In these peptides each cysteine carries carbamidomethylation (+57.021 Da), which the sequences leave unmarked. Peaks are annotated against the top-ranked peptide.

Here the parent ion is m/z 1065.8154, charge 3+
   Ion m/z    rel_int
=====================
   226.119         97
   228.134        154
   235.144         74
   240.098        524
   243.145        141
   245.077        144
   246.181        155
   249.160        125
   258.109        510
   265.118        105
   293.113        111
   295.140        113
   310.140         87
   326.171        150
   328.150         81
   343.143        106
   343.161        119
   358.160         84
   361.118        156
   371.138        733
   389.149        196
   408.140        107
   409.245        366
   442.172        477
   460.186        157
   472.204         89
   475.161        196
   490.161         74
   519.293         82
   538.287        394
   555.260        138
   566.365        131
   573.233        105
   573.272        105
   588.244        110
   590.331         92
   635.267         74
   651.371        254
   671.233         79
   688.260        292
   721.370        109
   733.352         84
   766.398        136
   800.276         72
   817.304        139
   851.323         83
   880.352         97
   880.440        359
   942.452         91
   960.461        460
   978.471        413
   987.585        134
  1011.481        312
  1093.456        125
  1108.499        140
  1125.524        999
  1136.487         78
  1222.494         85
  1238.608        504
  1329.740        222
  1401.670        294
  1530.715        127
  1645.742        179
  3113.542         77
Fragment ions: 228.13 int LN; 240.10 b2-H2O; 243.15 int NK; 245.08 int DE; 246.18 y2; 258.11 b2; 265.12 int EY-CO; 293.11 int EY; 310.14 int PTE-H2O; 328.15 int PTE; 343.16 int NDI; 358.16 int DIE; 361.12 int NMD; 371.14 b3-H2O; 389.15 b3; 408.14 int DEY; 409.25 y3; 442.17 b4-H2O; 460.19 b4; 472.20 int NDIE; 475.16 int NMND; 490.16 int ENMD; 519.29 int LNKY; 538.29 y4; 555.26 b5-H2O; 573.23 int PTENM; 573.27 b5; 651.37 y5; 688.26 int PTENMD; 766.40 y6; 880.44 y7; 960.46 b8-H2O; 978.47 b8; 1011.48 y8; 1108.50 y9-NH3; 1125.52 y9; 1238.61 y10; 1401.67 y11; 1530.72 y12; 1645.74 y13
Possible sequences:
* EQMALNKYPTENMDEYINMNDIEYVK	almost certain, 99%
Theoretical neutral mass: 3194.4246 Da
Backbone bonds with an ion: 17 of 25
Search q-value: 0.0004
Taxon: Plasmodium falciparum

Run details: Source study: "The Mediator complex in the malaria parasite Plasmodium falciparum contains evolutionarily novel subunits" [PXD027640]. The material is from Plasmodium falciparum 3D7. Conditions of this sample: strain: 3D7; genotype: PfMed31 HA-tagged; treatment: bait: PfMed31-HA. Enzyme used for proteolysis: trypsin. Mass spectrometer used: Q Exactive.